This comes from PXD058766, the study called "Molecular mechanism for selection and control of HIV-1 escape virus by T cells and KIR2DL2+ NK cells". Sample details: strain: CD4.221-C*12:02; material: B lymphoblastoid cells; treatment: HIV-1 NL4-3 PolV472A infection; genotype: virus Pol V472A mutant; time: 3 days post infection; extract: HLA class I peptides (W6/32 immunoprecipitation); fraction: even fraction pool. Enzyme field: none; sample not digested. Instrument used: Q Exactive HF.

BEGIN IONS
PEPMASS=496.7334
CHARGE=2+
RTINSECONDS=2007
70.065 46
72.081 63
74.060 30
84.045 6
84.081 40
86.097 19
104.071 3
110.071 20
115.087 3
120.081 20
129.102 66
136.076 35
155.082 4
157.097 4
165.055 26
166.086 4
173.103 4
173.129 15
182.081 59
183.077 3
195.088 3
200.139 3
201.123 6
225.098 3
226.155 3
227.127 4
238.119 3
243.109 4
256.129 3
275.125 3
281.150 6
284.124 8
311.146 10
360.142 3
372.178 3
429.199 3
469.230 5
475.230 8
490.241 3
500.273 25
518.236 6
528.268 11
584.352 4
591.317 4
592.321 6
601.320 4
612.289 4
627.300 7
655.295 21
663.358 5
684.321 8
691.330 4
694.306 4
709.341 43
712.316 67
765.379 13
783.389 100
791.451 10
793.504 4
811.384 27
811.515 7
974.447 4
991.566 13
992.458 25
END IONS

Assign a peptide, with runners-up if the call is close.
[Gln->pyro-Glu]-QATPHHGVY
Posterior probability: 99%

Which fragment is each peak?
immonium P 70.065 | immonium V 72.081 | immonium T 74.060 | a1 84.045 | immonium H 110.071 | GV-CO internal 129.102 | immonium Y 136.076 | a2 155.082 | GV internal 157.097 | y1 182.081 | b2 183.077 | HG internal 195.088 | y4(2+) 238.119 | a3 256.129 | HH internal 275.125 | y2 281.150 | b3 284.124 | PHH internal 372.178 | PHHG internal 429.199 | y4 475.230 | a5 490.241 | b5 518.236 | PHHGV internal 528.268 | y5 612.289 | a6 627.300 | b6 655.295 | a7 684.321 | b7-H2O 694.306 | y6 709.341 | b7 712.316 | a8 783.389 | b8 811.384 | prec 992.458

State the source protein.
Dipeptidyl peptidase 9 (DPP9, Q86TI2, Homo sapiens), residues 113 to 121.

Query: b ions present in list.
b2, b3, b5, b6, b7 and b8.

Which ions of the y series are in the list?
y1, y2, y4, y5 and y6.

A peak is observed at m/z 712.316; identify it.
m/z 712.316 is due to b7, that is, the first 7 residues (QATPHHG), charge 1+.